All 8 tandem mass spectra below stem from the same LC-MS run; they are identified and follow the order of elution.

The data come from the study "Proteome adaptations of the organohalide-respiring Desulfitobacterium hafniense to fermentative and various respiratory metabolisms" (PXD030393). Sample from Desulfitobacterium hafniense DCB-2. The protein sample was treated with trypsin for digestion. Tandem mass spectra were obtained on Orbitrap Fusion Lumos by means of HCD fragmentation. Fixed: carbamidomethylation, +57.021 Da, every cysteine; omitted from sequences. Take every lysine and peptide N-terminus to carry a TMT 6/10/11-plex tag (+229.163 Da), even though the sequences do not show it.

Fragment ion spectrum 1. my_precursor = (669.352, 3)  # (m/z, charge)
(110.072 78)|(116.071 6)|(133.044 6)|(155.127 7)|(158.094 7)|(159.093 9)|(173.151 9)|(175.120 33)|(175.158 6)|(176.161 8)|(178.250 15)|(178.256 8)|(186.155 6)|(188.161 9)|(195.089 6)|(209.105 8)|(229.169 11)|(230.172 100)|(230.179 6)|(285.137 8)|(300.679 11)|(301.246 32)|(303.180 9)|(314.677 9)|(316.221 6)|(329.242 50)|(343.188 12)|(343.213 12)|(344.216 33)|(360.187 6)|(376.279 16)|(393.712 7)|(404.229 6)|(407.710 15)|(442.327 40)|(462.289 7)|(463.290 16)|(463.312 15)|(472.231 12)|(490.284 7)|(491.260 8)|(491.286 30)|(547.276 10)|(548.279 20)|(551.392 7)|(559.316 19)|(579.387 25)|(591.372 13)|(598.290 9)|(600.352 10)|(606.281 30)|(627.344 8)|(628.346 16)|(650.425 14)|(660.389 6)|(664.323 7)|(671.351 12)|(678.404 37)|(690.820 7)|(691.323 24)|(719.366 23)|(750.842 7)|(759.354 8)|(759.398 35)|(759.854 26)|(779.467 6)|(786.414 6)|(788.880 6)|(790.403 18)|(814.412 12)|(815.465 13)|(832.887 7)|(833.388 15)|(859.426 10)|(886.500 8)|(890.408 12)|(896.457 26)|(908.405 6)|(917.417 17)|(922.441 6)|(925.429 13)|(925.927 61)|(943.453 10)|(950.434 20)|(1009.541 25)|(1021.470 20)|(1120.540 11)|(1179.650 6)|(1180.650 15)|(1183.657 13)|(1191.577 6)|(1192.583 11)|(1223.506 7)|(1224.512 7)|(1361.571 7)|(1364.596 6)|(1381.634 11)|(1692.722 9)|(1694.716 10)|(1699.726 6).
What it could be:
1. SCELACAVAHSQSK (confidence 99%)
Elemental formula: C77[13C]8H142N22[15N]2O27S2
Measured neutral mass: 2005.034 Da
Marked peaks:
  376.279 y1
  463.312 y2
  591.372 y3
  678.404 y4
  815.465 y5
  886.500 y6
  606.281 b3
  719.366 b4
  790.403 b5
  950.434 b6
  1021.470 b7
  1120.540 b8
  1191.577 b9
  660.389 y4-H2O
  922.441 a6
  110.072 immonium H
  133.044 immonium C(cam)
  230.172 cleaved tag

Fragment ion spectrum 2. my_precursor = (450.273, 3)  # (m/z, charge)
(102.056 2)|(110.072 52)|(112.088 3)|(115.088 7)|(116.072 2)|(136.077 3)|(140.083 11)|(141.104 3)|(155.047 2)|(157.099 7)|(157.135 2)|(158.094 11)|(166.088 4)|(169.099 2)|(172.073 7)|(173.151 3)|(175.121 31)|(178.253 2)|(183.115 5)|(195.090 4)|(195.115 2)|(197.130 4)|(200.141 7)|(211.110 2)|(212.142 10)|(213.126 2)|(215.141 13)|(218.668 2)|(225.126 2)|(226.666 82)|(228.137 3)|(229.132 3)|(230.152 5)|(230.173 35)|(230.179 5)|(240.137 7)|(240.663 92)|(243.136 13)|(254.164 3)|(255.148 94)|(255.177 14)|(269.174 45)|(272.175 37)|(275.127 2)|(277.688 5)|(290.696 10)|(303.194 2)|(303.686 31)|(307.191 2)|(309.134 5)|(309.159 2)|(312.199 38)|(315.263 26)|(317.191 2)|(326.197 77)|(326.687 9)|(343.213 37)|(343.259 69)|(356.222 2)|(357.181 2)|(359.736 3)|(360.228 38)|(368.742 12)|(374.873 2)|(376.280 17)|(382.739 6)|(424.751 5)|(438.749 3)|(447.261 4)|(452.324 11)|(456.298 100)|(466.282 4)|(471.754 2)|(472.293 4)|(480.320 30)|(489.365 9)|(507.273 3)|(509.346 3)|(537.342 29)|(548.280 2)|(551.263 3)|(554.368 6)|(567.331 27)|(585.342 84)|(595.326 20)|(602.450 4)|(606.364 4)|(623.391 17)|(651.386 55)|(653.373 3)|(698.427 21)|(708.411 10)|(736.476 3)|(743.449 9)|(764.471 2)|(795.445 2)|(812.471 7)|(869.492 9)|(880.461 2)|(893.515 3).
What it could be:
1. LHGNIELAPR (confidence 99%)
Elemental formula: C57[13C]4H102N17[15N]O16
Measured neutral mass: 1347.797 Da
Marked peaks:
  175.121 y1
  272.175 y2
  343.213 y3
  456.298 y4
  585.342 y5
  698.427 y6
  812.471 y7
  869.492 y8
  343.259 b1
  480.320 b2
  240.663 b2(2+)
  537.342 b3
  269.174 b3(2+)
  651.386 b4
  326.197 b4(2+)
  764.471 b5
  382.739 b5(2+)
  893.515 b6
  447.261 b6(2+)
  158.094 y1-NH3
  254.164 y2-H2O
  255.148 y2-NH3
  567.331 y5-H2O
  795.445 y7-NH3
  317.191 b4-H2O(2+)
  438.749 b6-NH3(2+)
  315.263 a1
  452.324 a2
  509.346 a3
  623.391 a4
  736.476 a5
  141.104 int(AP-CO)
  169.099 int(AP)
  172.073 int(GN)
  195.090 int(HG)
  200.141 int(NI-CO)
  215.141 int(IE-CO)
  225.126 int(IE-H2O)
  228.137 int(NI)
  243.136 int(IE)
  309.134 int(HGN)
  356.222 int(IEL)
  357.181 int(NIE)
  102.056 immonium E
  110.072 immonium H
  112.088 immonium R-NH3
  230.173 cleaved tag

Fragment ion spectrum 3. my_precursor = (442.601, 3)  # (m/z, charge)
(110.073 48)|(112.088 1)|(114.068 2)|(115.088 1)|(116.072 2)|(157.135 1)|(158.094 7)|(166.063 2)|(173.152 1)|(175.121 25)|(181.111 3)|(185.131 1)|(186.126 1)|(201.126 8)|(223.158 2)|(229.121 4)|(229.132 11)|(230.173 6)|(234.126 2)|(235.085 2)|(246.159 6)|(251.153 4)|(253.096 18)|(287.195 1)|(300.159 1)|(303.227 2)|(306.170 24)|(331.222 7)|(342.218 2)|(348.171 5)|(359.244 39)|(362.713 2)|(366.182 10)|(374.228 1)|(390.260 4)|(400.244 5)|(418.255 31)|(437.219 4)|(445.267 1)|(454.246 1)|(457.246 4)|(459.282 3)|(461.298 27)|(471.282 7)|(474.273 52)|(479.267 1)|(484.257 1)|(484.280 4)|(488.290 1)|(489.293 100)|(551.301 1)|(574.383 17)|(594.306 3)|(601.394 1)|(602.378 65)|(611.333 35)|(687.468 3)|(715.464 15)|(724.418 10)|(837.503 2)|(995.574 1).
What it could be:
1. TSALLHDIAR (confidence 99%)
Elemental formula: C55[13C]4H101N16[15N]O17
Measured neutral mass: 1324.781 Da
Marked peaks:
  175.121 y1
  246.159 y2
  359.244 y3
  474.273 y4
  611.333 y5
  306.170 y5(2+)
  724.418 y6
  362.713 y6(2+)
  837.503 y7
  995.574 y9
  331.222 b1
  418.255 b2
  489.293 b3
  602.378 b4
  715.464 b5
  484.280 b7(2+)
  158.094 y1-NH3
  229.132 y2-NH3
  342.218 y3-NH3
  457.246 y4-NH3
  594.306 y5-NH3
  400.244 b2-H2O
  471.282 b3-H2O
  303.227 a1
  390.260 a2
  461.298 a3
  574.383 a4
  687.468 a5
  157.135 int(AL-CO)
  185.131 int(AL)
  201.126 int(DI-CO)
  223.158 int(LH-CO)
  229.121 int(DI)
  251.153 int(LH)
  253.096 int(HD)
  300.159 int(DIA)
  366.182 int(LHD)
  437.219 int(HDIA)
  479.267 int(LLHD)
  110.073 immonium H
  112.088 immonium R-NH3
  230.173 cleaved tag

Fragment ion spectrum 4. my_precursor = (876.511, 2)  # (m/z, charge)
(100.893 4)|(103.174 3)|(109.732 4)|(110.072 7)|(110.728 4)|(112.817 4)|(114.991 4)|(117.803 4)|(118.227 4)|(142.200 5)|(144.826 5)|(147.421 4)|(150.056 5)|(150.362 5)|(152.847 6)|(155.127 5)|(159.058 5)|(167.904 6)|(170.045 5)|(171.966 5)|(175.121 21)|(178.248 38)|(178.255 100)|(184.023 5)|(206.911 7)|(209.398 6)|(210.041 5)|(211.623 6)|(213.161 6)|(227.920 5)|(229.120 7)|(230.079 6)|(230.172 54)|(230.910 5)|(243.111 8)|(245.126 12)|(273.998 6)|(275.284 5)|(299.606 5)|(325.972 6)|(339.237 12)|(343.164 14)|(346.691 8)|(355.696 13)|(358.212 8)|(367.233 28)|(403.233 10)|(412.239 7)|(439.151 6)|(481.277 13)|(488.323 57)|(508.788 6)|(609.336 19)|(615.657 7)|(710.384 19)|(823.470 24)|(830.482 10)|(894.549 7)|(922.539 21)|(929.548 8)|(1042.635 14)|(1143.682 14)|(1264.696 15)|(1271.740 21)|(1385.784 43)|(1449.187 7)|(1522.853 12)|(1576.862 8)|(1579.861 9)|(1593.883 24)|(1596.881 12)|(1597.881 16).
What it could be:
1. HNQTIVLNDLLSR (confidence 99%)
Elemental formula: C73[13C]4H131N22[15N]O23
Measured neutral mass: 1751.007 Da
Marked peaks:
  175.121 y1
  488.323 y4
  830.482 y7
  929.548 y8
  1042.635 y9
  1143.682 y10
  1271.740 y11
  1385.784 y12
  367.233 b1
  481.277 b2
  609.336 b3
  710.384 b4
  823.470 b5
  922.539 b6
  1264.696 b9
  245.126 y2-NH3
  358.212 y3-NH3
  339.237 a1
  894.549 a6
  213.161 int(IV)
  229.120 int(DL)
  230.079 int(ND)
  243.111 int(NQ)
  343.164 int(LND)
  110.072 immonium H
  230.172 cleaved tag

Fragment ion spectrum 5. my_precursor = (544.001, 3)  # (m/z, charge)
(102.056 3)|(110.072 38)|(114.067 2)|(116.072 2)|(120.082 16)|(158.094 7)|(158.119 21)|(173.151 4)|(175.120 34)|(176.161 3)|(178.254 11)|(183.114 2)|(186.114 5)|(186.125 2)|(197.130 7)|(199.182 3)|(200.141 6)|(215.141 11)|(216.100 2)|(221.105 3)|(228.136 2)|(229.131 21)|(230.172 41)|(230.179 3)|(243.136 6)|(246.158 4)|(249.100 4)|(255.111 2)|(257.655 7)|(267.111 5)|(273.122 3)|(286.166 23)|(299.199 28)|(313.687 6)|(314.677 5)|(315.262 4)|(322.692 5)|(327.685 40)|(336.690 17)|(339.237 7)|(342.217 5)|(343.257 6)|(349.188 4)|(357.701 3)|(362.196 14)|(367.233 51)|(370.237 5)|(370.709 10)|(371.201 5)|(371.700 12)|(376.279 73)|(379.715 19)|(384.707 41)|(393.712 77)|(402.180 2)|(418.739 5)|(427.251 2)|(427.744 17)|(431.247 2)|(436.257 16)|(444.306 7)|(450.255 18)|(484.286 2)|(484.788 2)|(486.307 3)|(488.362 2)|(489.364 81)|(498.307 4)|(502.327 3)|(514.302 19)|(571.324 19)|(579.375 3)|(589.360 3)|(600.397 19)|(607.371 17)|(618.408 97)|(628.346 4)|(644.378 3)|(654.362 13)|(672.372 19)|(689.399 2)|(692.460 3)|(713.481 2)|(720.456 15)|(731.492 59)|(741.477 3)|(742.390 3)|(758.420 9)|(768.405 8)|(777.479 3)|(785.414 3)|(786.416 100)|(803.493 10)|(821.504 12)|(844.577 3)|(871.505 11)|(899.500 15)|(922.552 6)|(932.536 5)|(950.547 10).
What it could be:
1. HFGTNILELK (confidence 99%)
Elemental formula: C70[13C]8H126N16[15N]2O19
Measured neutral mass: 1628.981 Da
Marked peaks:
  376.279 y1
  489.364 y2
  618.408 y3
  731.492 y4
  844.577 y5
  367.233 b1
  514.302 b2
  257.655 b2(2+)
  571.324 b3
  286.166 b3(2+)
  672.372 b4
  336.690 b4(2+)
  786.416 b5
  393.712 b5(2+)
  899.500 b6
  450.255 b6(2+)
  600.397 y3-H2O
  713.481 y4-H2O
  654.362 b4-H2O
  327.685 b4-H2O(2+)
  768.405 b5-H2O
  384.707 b5-H2O(2+)
  339.237 a1
  486.307 a2
  644.378 a4
  758.420 a5
  871.505 a6
  200.141 int(NI-CO)
  215.141 int(LE-CO)
  216.100 int(TN)
  228.136 int(NI)
  243.136 int(LE)
  255.111 int(GTN-H2O)
  273.122 int(GTN)
  102.056 immonium E
  110.072 immonium H
  120.082 immonium F
  230.172 cleaved tag

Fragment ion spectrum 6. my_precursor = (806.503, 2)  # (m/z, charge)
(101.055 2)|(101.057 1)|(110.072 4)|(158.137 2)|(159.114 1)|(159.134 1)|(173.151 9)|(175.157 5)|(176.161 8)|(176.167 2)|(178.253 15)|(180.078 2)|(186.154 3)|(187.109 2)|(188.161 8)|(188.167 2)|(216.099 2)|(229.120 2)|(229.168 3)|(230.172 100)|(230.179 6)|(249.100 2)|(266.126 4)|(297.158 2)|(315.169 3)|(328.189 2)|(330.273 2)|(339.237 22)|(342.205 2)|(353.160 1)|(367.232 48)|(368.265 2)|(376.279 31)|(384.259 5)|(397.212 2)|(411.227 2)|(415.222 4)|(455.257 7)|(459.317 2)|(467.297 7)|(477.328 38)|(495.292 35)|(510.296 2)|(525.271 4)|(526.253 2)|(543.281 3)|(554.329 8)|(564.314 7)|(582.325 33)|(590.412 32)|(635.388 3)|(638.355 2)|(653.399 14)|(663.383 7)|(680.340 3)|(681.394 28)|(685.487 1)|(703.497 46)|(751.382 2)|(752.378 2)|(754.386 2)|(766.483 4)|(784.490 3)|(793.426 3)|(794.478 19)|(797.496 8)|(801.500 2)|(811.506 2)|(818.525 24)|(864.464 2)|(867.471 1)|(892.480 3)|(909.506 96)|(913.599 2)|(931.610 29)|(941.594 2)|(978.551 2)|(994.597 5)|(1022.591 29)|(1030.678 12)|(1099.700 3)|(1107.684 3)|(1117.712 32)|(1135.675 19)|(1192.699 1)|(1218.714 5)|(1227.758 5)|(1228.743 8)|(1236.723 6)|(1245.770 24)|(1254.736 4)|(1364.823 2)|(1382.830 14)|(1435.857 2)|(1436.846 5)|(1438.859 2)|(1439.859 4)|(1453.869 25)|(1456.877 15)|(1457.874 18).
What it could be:
1. HQSVLDILTK (confidence 99%)
Elemental formula: C67[13C]8H128N16[15N]2O20
Measured neutral mass: 1610.991 Da
Marked peaks:
  376.279 y1
  477.328 y2
  590.412 y3
  703.497 y4
  818.525 y5
  931.610 y6
  1030.678 y7
  1117.712 y8
  1245.770 y9
  367.232 b1
  495.292 b2
  582.325 b3
  681.394 b4
  794.478 b5
  909.506 b6
  455.257 b6(2+)
  1022.591 b7
  1135.675 b8
  1236.723 b9
  459.317 y2-H2O
  685.487 y4-H2O
  801.500 y5-NH3
  913.599 y6-H2O
  1099.700 y8-H2O
  1227.758 y9-H2O
  1228.743 y9-NH3
  564.314 b3-H2O
  663.383 b4-H2O
  892.480 b6-NH3
  1218.714 b9-H2O
  339.237 a1
  467.297 a2
  554.329 a3
  653.399 a4
  766.483 a5
  994.597 a7
  1107.684 a8
  797.496 precursor-H2O(2+)
  159.114 int(SV-CO)
  187.109 int(SV)
  216.099 int(QS)
  229.120 int(LD)
  297.158 int(QSV-H2O)
  315.169 int(QSV)
  328.189 int(VLD)
  342.205 int(LDI)
  415.222 int(SVLD)
  110.072 immonium H
  230.172 cleaved tag

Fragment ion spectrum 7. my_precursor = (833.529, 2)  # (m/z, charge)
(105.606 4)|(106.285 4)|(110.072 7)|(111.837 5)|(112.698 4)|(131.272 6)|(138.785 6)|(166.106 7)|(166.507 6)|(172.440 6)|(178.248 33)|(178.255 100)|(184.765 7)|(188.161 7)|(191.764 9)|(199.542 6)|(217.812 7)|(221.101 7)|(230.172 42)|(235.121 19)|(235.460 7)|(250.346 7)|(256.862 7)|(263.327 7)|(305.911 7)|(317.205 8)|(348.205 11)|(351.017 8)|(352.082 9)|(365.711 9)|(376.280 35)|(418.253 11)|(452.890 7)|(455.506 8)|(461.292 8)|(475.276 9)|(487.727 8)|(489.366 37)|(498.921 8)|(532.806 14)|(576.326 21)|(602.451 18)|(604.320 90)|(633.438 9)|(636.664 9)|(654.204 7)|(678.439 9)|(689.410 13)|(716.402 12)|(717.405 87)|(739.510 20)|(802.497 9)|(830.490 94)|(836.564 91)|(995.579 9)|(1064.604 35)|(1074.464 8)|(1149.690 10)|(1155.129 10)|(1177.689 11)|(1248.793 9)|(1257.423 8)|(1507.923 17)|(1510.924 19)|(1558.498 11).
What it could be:
1. STGEILPHLLK (confidence 99%)
Elemental formula: C71[13C]8H134N16[15N]2O20
Measured neutral mass: 1665.043 Da
Marked peaks:
  376.280 y1
  489.366 y2
  602.451 y3
  739.510 y4
  836.564 y5
  1248.793 y9
  317.205 b1
  418.253 b2
  475.276 b3
  604.320 b4
  717.405 b5
  830.490 b6
  1064.604 b8
  532.806 b8(2+)
  1177.689 b9
  576.326 a4
  689.410 a5
  802.497 a6
  1149.690 a9
  235.121 int(PH)
  348.205 int(LPH)
  461.292 int(ILPH)
  110.072 immonium H
  230.172 cleaved tag

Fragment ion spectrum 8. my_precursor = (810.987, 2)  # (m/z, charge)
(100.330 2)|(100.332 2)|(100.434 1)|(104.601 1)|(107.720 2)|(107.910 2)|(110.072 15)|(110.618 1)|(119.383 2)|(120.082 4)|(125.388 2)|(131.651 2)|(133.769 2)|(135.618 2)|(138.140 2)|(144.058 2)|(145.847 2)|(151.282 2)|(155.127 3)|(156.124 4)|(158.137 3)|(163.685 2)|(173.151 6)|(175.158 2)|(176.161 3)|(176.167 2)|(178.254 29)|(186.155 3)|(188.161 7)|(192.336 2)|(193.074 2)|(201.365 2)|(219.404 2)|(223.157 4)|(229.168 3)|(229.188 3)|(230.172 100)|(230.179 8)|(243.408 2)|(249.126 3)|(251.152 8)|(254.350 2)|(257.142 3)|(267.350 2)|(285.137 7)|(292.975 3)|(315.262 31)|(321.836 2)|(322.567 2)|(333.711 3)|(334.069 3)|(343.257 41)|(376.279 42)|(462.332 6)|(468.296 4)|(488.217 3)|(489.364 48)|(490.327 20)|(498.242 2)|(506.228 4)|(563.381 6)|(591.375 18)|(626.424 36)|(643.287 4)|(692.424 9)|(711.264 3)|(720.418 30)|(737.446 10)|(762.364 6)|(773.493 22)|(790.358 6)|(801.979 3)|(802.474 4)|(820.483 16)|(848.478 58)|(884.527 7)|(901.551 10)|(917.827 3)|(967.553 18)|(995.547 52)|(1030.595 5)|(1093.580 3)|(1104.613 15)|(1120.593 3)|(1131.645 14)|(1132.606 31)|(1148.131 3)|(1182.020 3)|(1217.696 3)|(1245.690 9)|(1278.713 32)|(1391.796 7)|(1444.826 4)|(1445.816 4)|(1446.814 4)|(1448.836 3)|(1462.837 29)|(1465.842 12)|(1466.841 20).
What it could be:
1. IFTEQFHLK (confidence 99%)
Elemental formula: C72[13C]8H123N15[15N]2O18
Measured neutral mass: 1619.959 Da
Marked peaks:
  376.279 y1
  489.364 y2
  626.424 y3
  773.493 y4
  901.551 y5
  1030.595 y6
  1131.645 y7
  1278.713 y8
  343.257 b1
  490.327 b2
  591.375 b3
  720.418 b4
  848.478 b5
  995.547 b6
  1132.606 b7
  1245.690 b8
  884.527 y5-NH3
  315.262 a1
  462.332 a2
  563.381 a3
  692.424 a4
  820.483 a5
  967.553 a6
  1104.613 a7
  1217.696 a8
  801.979 precursor-H2O(2+)
  802.474 precursor-NH3(2+)
  223.157 int(HL-CO)
  249.126 int(FT)
  251.152 int(HL)
  257.142 int(FH-CO)
  285.137 int(FH)
  506.228 int(FTEQ)
  110.072 immonium H
  120.082 immonium F
  230.172 cleaved tag